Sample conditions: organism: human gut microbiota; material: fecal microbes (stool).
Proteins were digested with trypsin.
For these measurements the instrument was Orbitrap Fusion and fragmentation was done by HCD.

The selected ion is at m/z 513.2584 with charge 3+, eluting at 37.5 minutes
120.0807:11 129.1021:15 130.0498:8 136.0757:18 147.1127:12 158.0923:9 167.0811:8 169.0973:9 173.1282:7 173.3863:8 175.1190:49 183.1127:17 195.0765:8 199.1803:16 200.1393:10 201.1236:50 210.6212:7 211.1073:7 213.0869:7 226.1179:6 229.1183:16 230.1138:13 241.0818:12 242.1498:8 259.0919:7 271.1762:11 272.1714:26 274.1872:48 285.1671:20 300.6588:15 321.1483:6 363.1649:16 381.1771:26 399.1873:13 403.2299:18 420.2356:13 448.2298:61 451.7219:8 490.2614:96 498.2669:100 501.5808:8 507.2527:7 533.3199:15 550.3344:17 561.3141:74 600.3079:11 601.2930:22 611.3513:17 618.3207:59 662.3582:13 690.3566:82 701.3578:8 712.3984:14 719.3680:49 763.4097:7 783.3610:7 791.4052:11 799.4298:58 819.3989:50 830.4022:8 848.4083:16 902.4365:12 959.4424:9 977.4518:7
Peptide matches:
1) RQYLEETQSEVR | near certain
Modifications: none | Molecular formula: C64H104N20O24 | Mass error: +0.1 ppm | Observed mass: 1536.753 Da
Fragment ions:
| m/z | ion |
|---|---|
| 175.1190 | y1 |
| 274.1872 | y2 |
| 403.2299 | y3 |
| 490.2614 | y4 |
| 618.3207 | y5 |
| 719.3680 | y6 |
| 848.4083 | y7 |
| 977.4518 | y8 |
| 285.1671 | b2 |
| 448.2298 | b3 |
| 561.3141 | b4 |
| 690.3566 | b5 |
| 819.3989 | b6 |
| 158.0923 | y1-17 |
| 600.3079 | y5-18 |
| 601.2930 | y5-17 |
| 300.6588 | y5-18^2 |
| 701.3578 | y6-18 |
| 830.4022 | y7-18 |
| 959.4424 | y8-18 |
| 902.4365 | b7-18 |
| 451.7219 | b7-18^2 |
| 420.2356 | a3 |
| 533.3199 | a4 |
| 662.3582 | a5 |
| 791.4052 | a6 |
| 507.2527 | precursor-18^3 |
| 201.1236 | internal EV-28 |
| 211.1073 | internal EV-18 |
| 229.1183 | internal EV |
| 230.1138 | internal TQ |
| 241.0818 | internal EE-18 |
| 259.0919 | internal EE |
| 136.0757 | immonium Y |